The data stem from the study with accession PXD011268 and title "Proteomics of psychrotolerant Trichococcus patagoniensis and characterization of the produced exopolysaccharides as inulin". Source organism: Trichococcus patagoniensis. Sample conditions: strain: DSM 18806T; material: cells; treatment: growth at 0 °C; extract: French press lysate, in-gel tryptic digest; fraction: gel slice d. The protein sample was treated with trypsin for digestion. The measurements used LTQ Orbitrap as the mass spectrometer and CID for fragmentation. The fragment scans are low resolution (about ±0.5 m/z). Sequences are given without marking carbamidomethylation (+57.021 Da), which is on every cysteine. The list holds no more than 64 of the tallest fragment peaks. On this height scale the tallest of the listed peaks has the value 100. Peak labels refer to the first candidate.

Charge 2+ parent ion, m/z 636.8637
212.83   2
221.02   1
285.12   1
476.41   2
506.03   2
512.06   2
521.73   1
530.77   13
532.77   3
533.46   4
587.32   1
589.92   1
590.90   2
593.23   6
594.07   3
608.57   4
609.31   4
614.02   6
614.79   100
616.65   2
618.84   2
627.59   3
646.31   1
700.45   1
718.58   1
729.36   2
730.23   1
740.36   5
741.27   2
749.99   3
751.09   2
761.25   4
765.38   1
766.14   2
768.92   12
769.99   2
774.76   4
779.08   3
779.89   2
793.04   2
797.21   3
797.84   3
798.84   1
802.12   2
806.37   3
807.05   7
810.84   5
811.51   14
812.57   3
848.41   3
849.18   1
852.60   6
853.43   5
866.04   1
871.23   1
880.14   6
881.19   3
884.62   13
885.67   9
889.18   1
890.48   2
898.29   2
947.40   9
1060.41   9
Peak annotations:
mz,ion
761.25,y7
890.48,y8 +E
947.40,y9 +G
1060.41,y10 +L
530.77,y10²⁺
740.36,b7
797.21,b8 +G
609.31,b6-H2O
741.27,b7 13C
Top hit: VILGEDIGTTVR (prob. 99%)
Formula: C55H97N15O19 | Calculated monoisotopic mass: 1271.7085 Da | Mass error: +3.4 ppm | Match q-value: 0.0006 | Source protein: Uridylate kinase (pyrH, A0A2T5IKA7) | Precursor neutral mass: 1271.713 Da | Order taken from the database: V1-I2, D6-I7, T9-R12